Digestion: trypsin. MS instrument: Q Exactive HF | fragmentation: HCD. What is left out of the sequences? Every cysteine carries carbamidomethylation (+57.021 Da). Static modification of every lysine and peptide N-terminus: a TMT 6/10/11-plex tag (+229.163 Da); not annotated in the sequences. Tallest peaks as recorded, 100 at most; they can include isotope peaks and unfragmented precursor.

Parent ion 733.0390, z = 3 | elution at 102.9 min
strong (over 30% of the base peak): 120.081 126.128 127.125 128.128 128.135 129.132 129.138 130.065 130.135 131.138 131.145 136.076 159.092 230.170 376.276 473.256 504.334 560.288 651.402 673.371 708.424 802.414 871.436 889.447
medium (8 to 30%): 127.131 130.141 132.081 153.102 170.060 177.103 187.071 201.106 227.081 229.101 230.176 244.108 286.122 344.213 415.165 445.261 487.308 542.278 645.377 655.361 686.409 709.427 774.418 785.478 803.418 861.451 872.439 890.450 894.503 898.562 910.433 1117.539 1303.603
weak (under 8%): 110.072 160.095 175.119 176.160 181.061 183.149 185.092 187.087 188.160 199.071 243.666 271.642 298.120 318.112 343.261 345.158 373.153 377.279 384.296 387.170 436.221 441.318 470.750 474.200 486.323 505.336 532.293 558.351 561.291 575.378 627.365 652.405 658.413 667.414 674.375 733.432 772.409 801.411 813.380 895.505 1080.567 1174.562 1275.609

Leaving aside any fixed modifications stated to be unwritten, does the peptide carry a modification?
None.

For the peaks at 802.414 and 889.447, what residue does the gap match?
A gap of 87.033 fits serine (S), residue mass 87.032.

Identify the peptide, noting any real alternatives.
1. NESLESPMGEWGFQK, 99%

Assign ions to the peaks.
Imm-F at 120.081; reporter ion at 126.128; reporter ion at 127.125; reporter ion at 127.131; reporter ion at 128.128; reporter ion at 128.135; reporter ion at 129.132; reporter ion at 129.138; reporter ion at 130.135; reporter ion at 130.141; reporter ion at 131.138; reporter ion at 131.145; Imm-W at 159.092; Imm-W isotope at 160.095; internal SP at 185.092; internal GE at 187.071; internal PM-CO at 201.106; internal PM at 229.101; intact tag at 230.170; internal WG at 244.108; internal PMG at 286.122; internal MGE at 318.112; b1+ at 344.213; internal GEW at 373.153; y1+ at 376.276; y1+ isotope at 377.279; internal PMGE at 415.165; a2+ at 445.261; b2+ at 473.256; y2-H2O+ at 486.323; y2-NH3+ at 487.308; y2+ at 504.334; y2+ isotope at 505.336; a3+ at 532.293; b3-H2O+ at 542.278; b3+ at 560.288; b3+ isotope at 561.291; a4+ at 645.377; y3+ at 651.402; y3+ isotope at 652.405; b4-H2O+ at 655.361; b4+ at 673.371; b4+ isotope at 674.375; y4+ at 708.424; y4+ isotope at 709.427; a5+ at 774.418; b5+ at 802.414; b5+ isotope at 803.418; a6+ at 861.451; b6-H2O+ at 871.436; b6-H2O+ isotope at 872.439; b6+ at 889.447; b6+ isotope at 890.450; y5+ at 894.503; y5+ isotope at 895.505; y7+ at 1080.567; b8+ at 1117.539; b9+ at 1174.562; a10+ at 1275.609; b10+ at 1303.603

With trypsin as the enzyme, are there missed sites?
No missed sites.